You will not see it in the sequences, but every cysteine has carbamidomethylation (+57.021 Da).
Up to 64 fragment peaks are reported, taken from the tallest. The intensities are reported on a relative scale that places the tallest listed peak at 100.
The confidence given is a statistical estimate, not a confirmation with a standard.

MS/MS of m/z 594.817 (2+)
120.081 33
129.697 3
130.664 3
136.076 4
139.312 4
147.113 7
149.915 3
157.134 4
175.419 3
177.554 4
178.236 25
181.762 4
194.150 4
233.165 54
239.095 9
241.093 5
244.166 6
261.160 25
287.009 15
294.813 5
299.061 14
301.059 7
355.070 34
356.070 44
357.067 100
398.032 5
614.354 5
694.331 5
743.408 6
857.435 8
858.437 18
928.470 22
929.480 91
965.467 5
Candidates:
- FLADGATAPTPK | 0.90
Modifications: none | Chemical formula: C54H85N13O17 | Calculated mass: 1187.6186 Da | Bond coverage: 5 of 11 | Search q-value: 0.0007 | Stretches of unproven order: F1-L2, D4-A6, T7-T10
What each peak is:
120.081,imm. F
147.113,y1+
233.165,a2+
244.166,y2+
261.160,b2+
614.354,y6+
857.435,y9+
928.470,y10+

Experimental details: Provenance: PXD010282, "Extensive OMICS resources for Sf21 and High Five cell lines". Species listed for the study: Spodoptera frugiperda and Trichoplusia ni. Experimental condition: strain: High Five; material: cells; extract: tryptic peptides, high pH reversed-phase prefractionated; method: MaxQuant Andromeda peak list, HCD FTMS. Digestion: trypsin. Fragments with a clear isotope pattern were recalculated as singly charged ions.